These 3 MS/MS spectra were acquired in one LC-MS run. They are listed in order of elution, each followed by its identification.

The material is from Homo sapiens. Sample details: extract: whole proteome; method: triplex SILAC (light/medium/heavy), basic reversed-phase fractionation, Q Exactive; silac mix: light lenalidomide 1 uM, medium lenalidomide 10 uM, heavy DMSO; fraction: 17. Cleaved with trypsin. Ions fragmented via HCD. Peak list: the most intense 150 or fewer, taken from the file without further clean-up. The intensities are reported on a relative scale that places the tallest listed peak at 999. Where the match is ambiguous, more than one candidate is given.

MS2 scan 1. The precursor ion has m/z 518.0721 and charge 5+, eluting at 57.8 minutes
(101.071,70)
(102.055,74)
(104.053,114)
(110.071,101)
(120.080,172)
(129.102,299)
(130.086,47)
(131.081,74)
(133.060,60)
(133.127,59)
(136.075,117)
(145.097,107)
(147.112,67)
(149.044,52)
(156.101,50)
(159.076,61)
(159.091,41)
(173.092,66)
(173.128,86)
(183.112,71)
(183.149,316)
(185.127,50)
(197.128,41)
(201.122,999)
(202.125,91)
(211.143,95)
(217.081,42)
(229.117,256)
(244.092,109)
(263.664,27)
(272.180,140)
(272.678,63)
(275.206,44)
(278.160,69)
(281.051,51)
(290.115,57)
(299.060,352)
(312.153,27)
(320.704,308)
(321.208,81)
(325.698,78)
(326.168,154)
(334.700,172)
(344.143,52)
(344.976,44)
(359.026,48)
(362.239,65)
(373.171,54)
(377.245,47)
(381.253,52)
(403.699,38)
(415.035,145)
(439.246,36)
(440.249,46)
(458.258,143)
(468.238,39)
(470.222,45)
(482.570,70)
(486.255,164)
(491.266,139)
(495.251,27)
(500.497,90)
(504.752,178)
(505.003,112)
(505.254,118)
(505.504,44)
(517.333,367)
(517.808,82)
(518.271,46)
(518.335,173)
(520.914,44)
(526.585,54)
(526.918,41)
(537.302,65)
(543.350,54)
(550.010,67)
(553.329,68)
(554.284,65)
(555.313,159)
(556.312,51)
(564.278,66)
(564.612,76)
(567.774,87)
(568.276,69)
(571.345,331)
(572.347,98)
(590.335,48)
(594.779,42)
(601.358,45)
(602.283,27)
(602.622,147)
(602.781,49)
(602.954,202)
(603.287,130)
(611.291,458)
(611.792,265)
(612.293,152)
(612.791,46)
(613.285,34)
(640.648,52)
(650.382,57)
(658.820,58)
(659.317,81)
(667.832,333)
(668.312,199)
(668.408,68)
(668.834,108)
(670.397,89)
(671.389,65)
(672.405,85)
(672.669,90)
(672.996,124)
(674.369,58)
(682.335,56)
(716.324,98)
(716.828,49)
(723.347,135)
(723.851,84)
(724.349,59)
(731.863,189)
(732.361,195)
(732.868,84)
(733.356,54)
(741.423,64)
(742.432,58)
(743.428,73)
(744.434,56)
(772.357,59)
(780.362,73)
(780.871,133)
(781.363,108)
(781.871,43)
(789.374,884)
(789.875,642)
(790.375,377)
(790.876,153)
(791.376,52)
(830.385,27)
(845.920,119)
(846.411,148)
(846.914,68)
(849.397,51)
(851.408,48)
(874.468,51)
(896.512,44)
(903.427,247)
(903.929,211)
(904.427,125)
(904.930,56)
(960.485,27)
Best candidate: IKESLPIDIDQLSGRDFC(+57.02)HSKK, confident
Fragment ions:
m/z 147.112: y(1)
m/z 275.206: y(2)
m/z 362.239: y(3)
m/z 659.317: y(5)
m/z 403.699: y(6)^2
m/z 567.774: y(9)^2
m/z 611.291: y(10)^2
m/z 667.832: y(11)^2
m/z 731.863: y(12)^2
m/z 789.374: y(13)^2
m/z 526.585: y(13)^3
m/z 845.920: y(14)^2
m/z 564.278: y(14)^3
m/z 903.427: y(15)^2
m/z 602.622: y(15)^3
m/z 672.669: y(17)^3
m/z 458.258: b(4)
m/z 571.345: b(5)
m/z 334.700: b(6)^2
m/z 896.512: b(8)
m/z 129.102: y(1)-18
m/z 130.086: y(1)-17
m/z 602.283: y(10)-18^2
m/z 602.781: y(10)-17^2
m/z 658.820: y(11)-18^2
m/z 723.347: y(12)-17^2
m/z 780.362: y(13)-18^2
m/z 780.871: y(13)-17^2
m/z 440.249: b(4)-18
m/z 553.329: b(5)-18
m/z 650.382: b(6)-18
m/z 325.698: b(6)-18^2
m/z 674.369: b(12)-18^2
m/z 543.350: a(5)
m/z 326.168: internal PID
m/z 344.143: internal DID
m/z 682.335: internal PIDIDQ
m/z 101.071: immonium Q
m/z 102.055: immonium E
m/z 110.071: immonium H
m/z 120.080: immonium F
m/z 526.918: y(13)^3+i
m/z 564.612: y(14)^3+i
m/z 568.276: y(9)^2+i
m/z 572.347: b(5)+i
m/z 602.954: y(15)^3+i
m/z 603.287: y(15)^3+2i
m/z 611.792: y(10)^2+i
m/z 612.293: y(10)^2+2i
m/z 612.791: y(10)^2+3i
m/z 723.851: y(12)-17^2+i
m/z 724.349: y(12)-17^2+2i
m/z 732.361: y(12)^2+i
m/z 732.868: y(12)^2+2i
m/z 789.875: y(13)^2+i
m/z 790.375: y(13)^2+2i
m/z 790.876: y(13)^2+3i
m/z 903.929: y(15)^2+i
m/z 904.427: y(15)^2+2i
m/z 904.930: y(15)^2+3i

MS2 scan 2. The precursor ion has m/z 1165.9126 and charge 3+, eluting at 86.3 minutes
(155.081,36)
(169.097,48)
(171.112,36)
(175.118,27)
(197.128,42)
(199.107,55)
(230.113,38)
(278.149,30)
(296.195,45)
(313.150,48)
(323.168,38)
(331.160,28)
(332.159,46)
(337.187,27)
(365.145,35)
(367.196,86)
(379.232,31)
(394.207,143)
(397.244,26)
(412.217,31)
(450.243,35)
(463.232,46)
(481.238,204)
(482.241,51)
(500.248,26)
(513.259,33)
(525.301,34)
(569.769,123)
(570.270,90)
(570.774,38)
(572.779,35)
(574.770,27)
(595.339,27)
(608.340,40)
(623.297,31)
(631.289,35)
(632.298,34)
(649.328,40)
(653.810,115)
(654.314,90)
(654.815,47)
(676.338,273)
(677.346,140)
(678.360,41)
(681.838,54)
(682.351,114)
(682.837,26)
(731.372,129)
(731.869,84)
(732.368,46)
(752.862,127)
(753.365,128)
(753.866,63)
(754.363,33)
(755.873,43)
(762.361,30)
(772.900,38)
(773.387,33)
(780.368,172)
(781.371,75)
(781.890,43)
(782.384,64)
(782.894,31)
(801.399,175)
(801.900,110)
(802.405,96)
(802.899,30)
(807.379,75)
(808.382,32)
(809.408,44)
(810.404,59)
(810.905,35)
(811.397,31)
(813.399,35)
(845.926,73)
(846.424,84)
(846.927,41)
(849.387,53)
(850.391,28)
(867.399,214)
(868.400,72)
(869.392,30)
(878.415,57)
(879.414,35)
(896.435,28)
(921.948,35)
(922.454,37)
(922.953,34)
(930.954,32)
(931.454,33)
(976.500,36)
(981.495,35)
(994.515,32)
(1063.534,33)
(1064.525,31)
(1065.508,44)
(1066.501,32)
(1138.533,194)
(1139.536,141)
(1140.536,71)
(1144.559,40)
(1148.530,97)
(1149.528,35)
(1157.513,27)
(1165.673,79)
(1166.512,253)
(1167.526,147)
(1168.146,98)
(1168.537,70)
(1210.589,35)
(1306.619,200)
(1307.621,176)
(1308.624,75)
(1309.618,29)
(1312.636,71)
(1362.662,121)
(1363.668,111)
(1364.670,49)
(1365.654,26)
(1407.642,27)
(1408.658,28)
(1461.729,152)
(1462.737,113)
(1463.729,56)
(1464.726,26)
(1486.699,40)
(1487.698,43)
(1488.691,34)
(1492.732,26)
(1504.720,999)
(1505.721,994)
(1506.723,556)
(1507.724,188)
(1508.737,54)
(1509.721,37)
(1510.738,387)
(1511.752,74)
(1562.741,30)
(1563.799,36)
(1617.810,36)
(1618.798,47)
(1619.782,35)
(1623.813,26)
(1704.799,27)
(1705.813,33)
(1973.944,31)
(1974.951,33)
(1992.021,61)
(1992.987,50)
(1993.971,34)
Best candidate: GPPAASPAMSPTTPVVTGATSLPTPAPYAMPEFQR, fairly confident; PGPAASPAMSPTTPVVTGATSLPTPAPYAMPEFQR, doubtful
Fragment ions for the leading candidate:
m/z 175.118: y(1)
m/z 450.243: y(3)
m/z 676.338: y(5)
m/z 807.379: y(6)
m/z 878.415: y(7)
m/z 1138.533: y(9)
m/z 569.769: y(9)^2
m/z 1306.619: y(11)
m/z 653.810: y(11)^2
m/z 1504.720: y(13)
m/z 752.862: y(13)^2
m/z 1617.810: y(14)
m/z 809.408: y(14)^2
m/z 155.081: b(2)
m/z 323.168: b(4)
m/z 394.207: b(5)
m/z 481.238: b(6)
m/z 649.328: b(8)
m/z 780.368: b(9)
m/z 867.399: b(10)
m/z 1065.508: b(12)
m/z 1362.662: b(15)
m/z 1461.729: b(16)
m/z 1486.699: y(13)-18
m/z 1487.698: y(13)-17
m/z 463.232: b(6)-18
m/z 762.361: b(9)-18
m/z 849.387: b(10)-18
m/z 1148.530: b(13)-18
m/z 169.097: internal PA
m/z 171.112: internal PT-28
m/z 197.128: internal PV
m/z 199.107: internal PT
m/z 230.113: internal AAS
m/z 296.195: internal PVV
m/z 331.160: internal TGAT
m/z 332.159: internal APY
m/z 337.187: internal PPAA
m/z 367.196: internal PTPA
m/z 397.244: internal TPVV
m/z 500.248: internal PAPYA
m/z 525.301: internal PVVTGA
m/z 595.339: internal PTTPVV
m/z 631.289: internal PAPYAM
m/z 482.241: b(6)+i
m/z 570.270: y(9)^2+i
m/z 570.774: y(9)^2+2i
m/z 654.314: y(11)^2+i
m/z 654.815: y(11)^2+2i
m/z 677.346: y(5)+i
m/z 753.365: y(13)^2+i
m/z 753.866: y(13)^2+2i
m/z 754.363: y(13)^2+3i
m/z 781.371: b(9)+i
m/z 808.382: y(6)+i
m/z 850.391: b(10)-18+i
m/z 868.400: b(10)+i
m/z 879.414: y(7)+i
m/z 1139.536: y(9)+i
m/z 1140.536: y(9)+2i
m/z 1149.528: b(13)-18+i
m/z 1307.621: y(11)+i
m/z 1308.624: y(11)+2i
m/z 1309.618: y(11)+3i
m/z 1363.668: b(15)+i
m/z 1364.670: b(15)+2i
m/z 1462.737: b(16)+i
m/z 1463.729: b(16)+2i
m/z 1464.726: b(16)+3i
m/z 1488.691: y(13)-17+i
m/z 1505.721: y(13)+i
m/z 1506.723: y(13)+2i
m/z 1507.724: y(13)+3i

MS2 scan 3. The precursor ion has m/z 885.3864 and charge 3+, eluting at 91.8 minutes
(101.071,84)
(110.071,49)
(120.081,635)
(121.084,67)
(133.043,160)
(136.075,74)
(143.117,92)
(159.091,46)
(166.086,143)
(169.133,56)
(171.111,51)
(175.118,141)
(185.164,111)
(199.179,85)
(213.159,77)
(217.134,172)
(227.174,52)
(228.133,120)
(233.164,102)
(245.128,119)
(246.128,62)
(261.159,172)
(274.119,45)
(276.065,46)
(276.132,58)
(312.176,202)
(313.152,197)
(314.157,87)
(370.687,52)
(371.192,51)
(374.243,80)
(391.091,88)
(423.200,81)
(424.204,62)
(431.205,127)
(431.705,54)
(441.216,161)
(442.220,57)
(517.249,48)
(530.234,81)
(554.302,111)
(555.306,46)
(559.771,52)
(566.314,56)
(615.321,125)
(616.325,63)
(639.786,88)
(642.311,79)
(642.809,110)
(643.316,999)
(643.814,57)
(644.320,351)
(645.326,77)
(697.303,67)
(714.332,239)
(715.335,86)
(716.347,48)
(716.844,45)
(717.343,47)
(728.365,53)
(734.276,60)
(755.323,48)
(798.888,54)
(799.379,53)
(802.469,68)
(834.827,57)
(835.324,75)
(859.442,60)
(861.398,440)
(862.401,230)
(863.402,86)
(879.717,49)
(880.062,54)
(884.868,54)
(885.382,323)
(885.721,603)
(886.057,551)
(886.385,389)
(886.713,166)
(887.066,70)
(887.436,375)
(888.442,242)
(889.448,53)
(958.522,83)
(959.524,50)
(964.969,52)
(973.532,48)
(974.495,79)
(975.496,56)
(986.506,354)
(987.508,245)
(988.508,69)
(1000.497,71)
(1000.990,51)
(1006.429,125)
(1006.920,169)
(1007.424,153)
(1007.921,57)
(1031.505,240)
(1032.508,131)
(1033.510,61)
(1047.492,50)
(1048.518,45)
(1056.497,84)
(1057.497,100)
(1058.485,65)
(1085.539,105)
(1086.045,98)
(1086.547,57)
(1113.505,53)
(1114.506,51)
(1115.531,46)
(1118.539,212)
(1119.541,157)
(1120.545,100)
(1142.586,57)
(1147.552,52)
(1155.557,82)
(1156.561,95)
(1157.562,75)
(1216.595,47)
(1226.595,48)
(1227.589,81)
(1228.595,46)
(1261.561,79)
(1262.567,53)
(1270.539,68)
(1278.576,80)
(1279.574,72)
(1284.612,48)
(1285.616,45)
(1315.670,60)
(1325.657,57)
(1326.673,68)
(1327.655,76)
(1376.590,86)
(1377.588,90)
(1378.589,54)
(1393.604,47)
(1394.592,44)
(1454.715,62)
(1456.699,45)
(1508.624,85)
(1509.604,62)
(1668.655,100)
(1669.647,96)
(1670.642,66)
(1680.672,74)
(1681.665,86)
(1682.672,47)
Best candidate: (-17.03)-QRDFLPFVC(+57.02)DDC(+57.02)SGIFC(+57.02)LEHR, confident
Fragment ions:
m/z 175.118: y(1)
m/z 312.176: y(2)
m/z 441.216: y(3)
m/z 554.302: y(4)
m/z 714.332: y(5)
m/z 861.398: y(6)
m/z 431.205: y(6)^2
m/z 974.495: y(7)
m/z 1031.505: y(8)
m/z 1118.539: y(9)
m/z 559.771: y(9)^2
m/z 1278.576: y(10)
m/z 639.786: y(10)^2
m/z 1393.604: y(11)
m/z 697.303: y(11)^2
m/z 1508.624: y(12)
m/z 1668.655: y(13)
m/z 834.827: y(13)^2
m/z 1006.429: y(16)^2
m/z 530.234: b(4)
m/z 643.316: b(5)
m/z 370.687: b(6)^2
m/z 887.436: b(7)
m/z 986.506: b(8)
m/z 1261.561: b(10)
m/z 1376.590: b(11)
m/z 1680.672: b(14)
m/z 615.321: a(5)
m/z 859.442: a(7)
m/z 885.382: prec^3
m/z 143.117: internal GI-28
m/z 171.111: internal GI
m/z 217.134: internal PF-28
m/z 233.164: internal FL-28
m/z 245.128: internal PF
m/z 246.128: internal C(+57.02)L-28
m/z 261.159: internal FL
m/z 274.119: internal C(+57.02)L
m/z 276.065: internal C(+57.02)D
m/z 391.091: internal C(+57.02)DD
m/z 734.276: internal PFVC(+57.02)DD
m/z 101.071: immonium Q
m/z 110.071: immonium H
m/z 120.081: immonium F
m/z 133.043: immonium C(cam)
m/z 121.084: immonium F+i
m/z 431.705: y(6)^2+i
m/z 442.220: y(3)+i
m/z 555.306: y(4)+i
m/z 616.325: a(5)+i
m/z 644.320: b(5)+i
m/z 645.326: b(5)+2i
m/z 715.335: y(5)+i
m/z 835.324: y(13)^2+i
m/z 862.401: y(6)+i
m/z 863.402: y(6)+2i
m/z 885.721: prec^3+i
m/z 886.057: prec^3+2i
m/z 886.385: prec^3+3i
m/z 888.442: b(7)+i
m/z 889.448: b(7)+2i
m/z 975.496: y(7)+i
m/z 987.508: b(8)+i
m/z 988.508: b(8)+2i
m/z 1032.508: y(8)+i
m/z 1033.510: y(8)+2i
m/z 1119.541: y(9)+i
m/z 1120.545: y(9)+2i
m/z 1262.567: b(10)+i
m/z 1279.574: y(10)+i
m/z 1377.588: b(11)+i
m/z 1378.589: b(11)+2i
m/z 1669.647: y(13)+i
m/z 1670.642: y(13)+2i
m/z 1681.665: b(14)+i
m/z 1682.672: b(14)+2i